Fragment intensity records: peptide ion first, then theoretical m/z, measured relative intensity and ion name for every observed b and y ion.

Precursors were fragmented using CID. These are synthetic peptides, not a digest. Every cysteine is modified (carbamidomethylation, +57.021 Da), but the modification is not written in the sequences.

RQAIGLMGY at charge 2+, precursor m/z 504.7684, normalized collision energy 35
#1 182.081 : 245 <y1+>
#2 235.148 : 1 <b4++>
#3 239.103 : 570 <y2+>
#4 285.167 : 33 <b2+>
#5 320.200 : 8 <b6++>
#6 356.204 : 88 <b3+>
#7 370.143 : 501 <y3+>
#8 385.721 : 69 <b7++>
#9 414.231 : 257 <b8++>
#10 469.288 : 342 <b4+>
#11 483.227 : 41 <y4+>
#12 526.310 : 36 <b5+>
#13 540.249 : 238 <y5+>
#14 639.394 : 632 <b6+>
#15 653.333 : 77 <y6+>
#16 724.370 : 37 <y7+>
#17 770.434 : 999 <b7+>
#18 827.456 : 426 <b8+>

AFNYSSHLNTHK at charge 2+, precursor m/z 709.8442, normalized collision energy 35
#1 219.113 : 36 <b2+>
#2 284.172 : 75 <y2+>
#3 333.156 : 174 <b3+>
#4 375.206 : 22 <y6++>
#5 385.219 : 120 <y3+>
#6 418.722 : 25 <y7++>
#7 462.238 : 13 <y8++>
#8 496.219 : 97 <b4+>
#9 499.262 : 275 <y4+>
#10 517.738 : 20 <b9++>
#11 543.770 : 148 <y9++>
#12 568.262 : 27 <b10++>
#13 583.251 : 140 <b5+>
#14 600.791 : 770 <y10++>
#15 612.346 : 292 <y5+>
#16 636.791 : 361 <b11++>
#17 670.283 : 147 <b6+>
#18 674.326 : 240 <y11++>
#19 749.405 : 349 <y6+>
#20 807.342 : 176 <b7+>
#21 836.437 : 492 <y7+>
#22 920.426 : 385 <b8+>
#23 923.469 : 999 <y8+>
#24 1034.469 : 238 <b9+>
#25 1086.533 : 337 <y9+>
#26 1135.517 : 561 <b10+>
#27 1200.576 : 147 <y10+>
#28 1272.576 : 154 <b11+>

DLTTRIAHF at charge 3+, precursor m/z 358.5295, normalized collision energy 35
#1 152.076 : 1 <y2++>
#2 166.086 : 43 <y1+>
#3 229.118 : 160 <b2+>
#4 244.137 : 6 <y4++>
#5 294.161 : 14 <b5++>
#6 303.145 : 8 <y2+>
#7 322.187 : 15 <y5++>
#8 330.166 : 26 <b3+>
#9 372.711 : 104 <y6++>
#10 374.182 : 14 <y3+>
#11 386.222 : 1 <b7++>
#12 423.235 : 999 <y7++>
#13 454.751 : 37 <b8++>
#14 479.777 : 14 <y8++>
#15 487.266 : 28 <y4+>
#16 587.315 : 4 <b5+>
#17 643.367 : 1 <y5+>
#18 744.415 : 1 <y6+>
#19 771.436 : 1 <b7+>

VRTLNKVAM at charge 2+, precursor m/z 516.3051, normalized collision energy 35
#1 150.058 : 37 <y1+>
#2 221.095 : 156 <y2+>
#3 224.633 : 4 <y4++>
#4 256.177 : 63 <b2+>
#5 281.655 : 21 <y5++>
#6 320.164 : 28 <y3+>
#7 356.727 : 111 <b6++>
#8 357.224 : 111 <b3+>
#9 388.720 : 86 <y7++>
#10 406.261 : 799 <b7++>
#11 441.780 : 999 <b8++>
#12 448.259 : 61 <y4+>
#13 466.771 : 51 <y8++>
#14 470.309 : 147 <b4+>
#15 562.302 : 26 <y5+>
#16 584.352 : 232 <b5+>
#17 675.386 : 16 <y6+>
#18 712.446 : 432 <b6+>
#19 776.433 : 32 <y7+>
#20 811.515 : 320 <b7+>
#21 882.552 : 40 <b8+>
#22 932.535 : 1 <y8+>

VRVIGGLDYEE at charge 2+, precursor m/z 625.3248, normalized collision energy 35
#1 256.177 : 70 <b2+>
#2 263.179 : 1 <b5++>
#3 277.103 : 136 <y2+>
#4 348.232 : 2 <b7++>
#5 355.245 : 79 <b3+>
#6 405.745 : 23 <b8++>
#7 440.166 : 197 <y3+>
#8 468.329 : 579 <b4+>
#9 525.351 : 153 <b5+>
#10 551.798 : 999 <b10++>
#11 555.193 : 211 <y4+>
#12 575.791 : 6 <y10++>
#13 582.372 : 84 <b6+>
#14 668.277 : 39 <y5+>
#15 695.456 : 602 <b7+>
#16 725.299 : 83 <y6+>
#17 782.320 : 375 <y7+>
#18 810.483 : 560 <b8+>
#19 895.404 : 97 <y8+>
#20 973.547 : 791 <b9+>
#21 994.473 : 97 <y9+>
#22 1102.589 : 640 <b10+>
#23 1150.574 : 3 <y10+>